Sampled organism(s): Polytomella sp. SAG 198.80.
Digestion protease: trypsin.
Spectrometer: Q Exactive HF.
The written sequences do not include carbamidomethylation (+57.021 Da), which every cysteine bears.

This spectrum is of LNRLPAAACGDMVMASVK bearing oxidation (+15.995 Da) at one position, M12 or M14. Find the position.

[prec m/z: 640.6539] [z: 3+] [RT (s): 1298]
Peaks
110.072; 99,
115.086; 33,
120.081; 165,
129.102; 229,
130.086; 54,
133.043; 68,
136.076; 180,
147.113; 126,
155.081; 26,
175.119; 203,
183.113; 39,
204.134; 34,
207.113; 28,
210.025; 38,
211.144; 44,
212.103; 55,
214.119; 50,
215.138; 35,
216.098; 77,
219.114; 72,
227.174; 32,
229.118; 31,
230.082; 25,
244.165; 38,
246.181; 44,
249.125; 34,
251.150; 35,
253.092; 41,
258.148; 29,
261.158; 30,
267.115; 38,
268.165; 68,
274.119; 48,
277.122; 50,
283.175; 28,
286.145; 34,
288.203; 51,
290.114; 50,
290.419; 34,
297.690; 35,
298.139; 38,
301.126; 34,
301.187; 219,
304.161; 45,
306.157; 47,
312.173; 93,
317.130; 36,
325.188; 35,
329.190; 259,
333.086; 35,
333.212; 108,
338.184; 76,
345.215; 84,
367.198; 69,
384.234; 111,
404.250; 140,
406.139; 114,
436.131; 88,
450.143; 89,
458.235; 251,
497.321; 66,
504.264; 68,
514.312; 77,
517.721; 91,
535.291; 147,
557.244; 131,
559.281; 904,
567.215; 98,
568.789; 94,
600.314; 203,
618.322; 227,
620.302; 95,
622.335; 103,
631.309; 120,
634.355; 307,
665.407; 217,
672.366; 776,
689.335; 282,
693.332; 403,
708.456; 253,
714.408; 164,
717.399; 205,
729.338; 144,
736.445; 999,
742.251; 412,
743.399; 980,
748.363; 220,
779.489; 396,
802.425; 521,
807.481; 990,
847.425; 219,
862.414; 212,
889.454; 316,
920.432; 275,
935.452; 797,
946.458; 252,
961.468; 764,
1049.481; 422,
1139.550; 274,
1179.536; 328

The site is M12, and the peptide is written LNRLPAAACGDM[Oxidation]VMASVK. M12 accounts for y(5)+ at 535.291, y(6)+ at 634.355 and b(13)++ at 693.332, which M14 cannot do.

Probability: 99%
Labelled peaks:
- 736.45: b(7)+
- 807.48: b(8)+
- 693.33: b(13)++
- 779.49: a(8)+
- 634.36: y(6)+
- 1139.55: b(11)+
- 129.10: y(1)-H2O+
- 665.41: b(6)+
- 717.40: y(7)-CH4SO+
- 535.29: y(5)+
- 404.25: y(4)+
- 557.24: y(10)++
- 147.11: y(1)+
- 384.23: b(3)+
- 333.21: y(3)+
- 133.04: immonium C(cam)
- 504.26: b(10)-NH3++
- 497.32: b(4)+
- 130.09: y(1)-NH3+
- 290.11: int. MAS
- 214.12: int. AAA
- 246.18: y(2)+
- 333.09: int. CGD
- 297.69: b(5)++